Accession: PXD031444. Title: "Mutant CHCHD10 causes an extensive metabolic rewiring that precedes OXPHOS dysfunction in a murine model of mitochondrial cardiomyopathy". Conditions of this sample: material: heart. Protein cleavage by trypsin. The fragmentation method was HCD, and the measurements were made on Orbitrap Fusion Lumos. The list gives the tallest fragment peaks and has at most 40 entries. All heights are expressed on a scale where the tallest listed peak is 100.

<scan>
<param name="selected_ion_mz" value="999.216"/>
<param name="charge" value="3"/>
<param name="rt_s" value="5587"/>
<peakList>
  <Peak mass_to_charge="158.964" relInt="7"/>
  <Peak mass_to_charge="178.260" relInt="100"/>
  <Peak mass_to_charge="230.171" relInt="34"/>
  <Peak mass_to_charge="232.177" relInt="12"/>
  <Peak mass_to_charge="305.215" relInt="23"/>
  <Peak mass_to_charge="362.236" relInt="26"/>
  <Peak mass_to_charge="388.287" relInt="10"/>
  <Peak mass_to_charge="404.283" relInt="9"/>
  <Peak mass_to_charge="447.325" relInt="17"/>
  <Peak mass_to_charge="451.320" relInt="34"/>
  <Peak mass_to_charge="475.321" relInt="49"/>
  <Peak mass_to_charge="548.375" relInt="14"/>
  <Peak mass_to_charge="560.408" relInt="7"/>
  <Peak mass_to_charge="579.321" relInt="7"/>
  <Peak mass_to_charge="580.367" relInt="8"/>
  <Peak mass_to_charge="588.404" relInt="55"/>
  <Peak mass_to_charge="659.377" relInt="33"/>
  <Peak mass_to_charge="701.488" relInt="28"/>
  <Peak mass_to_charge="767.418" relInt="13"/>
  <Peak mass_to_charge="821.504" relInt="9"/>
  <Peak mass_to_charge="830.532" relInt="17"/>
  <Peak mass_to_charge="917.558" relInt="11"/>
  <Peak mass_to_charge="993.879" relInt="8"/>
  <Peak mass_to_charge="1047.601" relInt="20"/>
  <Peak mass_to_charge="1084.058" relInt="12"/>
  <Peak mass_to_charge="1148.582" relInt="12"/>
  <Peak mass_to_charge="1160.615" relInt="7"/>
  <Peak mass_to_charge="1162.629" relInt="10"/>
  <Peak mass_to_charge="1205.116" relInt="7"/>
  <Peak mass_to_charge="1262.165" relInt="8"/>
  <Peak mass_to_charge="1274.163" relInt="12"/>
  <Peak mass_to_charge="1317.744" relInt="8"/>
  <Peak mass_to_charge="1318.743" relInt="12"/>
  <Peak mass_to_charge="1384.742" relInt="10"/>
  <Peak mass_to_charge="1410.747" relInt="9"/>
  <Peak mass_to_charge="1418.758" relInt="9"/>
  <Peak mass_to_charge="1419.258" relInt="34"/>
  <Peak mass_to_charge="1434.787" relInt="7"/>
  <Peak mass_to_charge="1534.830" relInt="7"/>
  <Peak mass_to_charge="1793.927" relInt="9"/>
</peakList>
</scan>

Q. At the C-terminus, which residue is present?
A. It is lysine (K).

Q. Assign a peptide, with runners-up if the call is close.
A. (tmtpro)-GLLIESLATMETDNRPELQEK(tmtpro) - secure

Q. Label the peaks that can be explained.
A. 588.404 (b3), 475.321 (b2), 451.320 (y1), 659.377 (y8++), 701.488 (b4), 362.236 (b1), 305.215 (whole tag), 1047.601 (y6), 830.532 (b5), 447.325 (a2), 767.418 (y10++), 1318.743 (y8 iso1), 917.558 (b6), 821.504 (y4), 1317.744 (y8), 580.367 (y2), 560.408 (a3)

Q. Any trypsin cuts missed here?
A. No site was missed.

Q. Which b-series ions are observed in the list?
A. b1, b2, b3, b4, b5 and b6.